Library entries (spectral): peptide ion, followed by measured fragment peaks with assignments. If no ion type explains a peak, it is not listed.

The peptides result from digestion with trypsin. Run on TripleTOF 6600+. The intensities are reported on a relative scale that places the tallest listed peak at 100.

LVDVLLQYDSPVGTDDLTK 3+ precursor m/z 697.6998
1310.613  14 (y12);
1147.535  28 (y11);
1128.593  14 (b10-H2O);
1059.588  14 (b9);
945.484  77 (y9);
749.363  100 (y7);
731.359  21 (y7-H2O);
692.341  21 (y6);
653.424  42 (b6);
540.336  59 (b5);
473.250  35 (y9²⁺);
427.258  42 (b4);
399.260  35 (a4);
258.144  21 (internal VGT);
240.134  21 (internal VGT-H2O);
213.158  21 (b2);
185.164  91 (a2);
136.076  28 (immonium Y);
130.086  21 (y1-NH3);
129.102  49 (y1-H2O)
How sure: high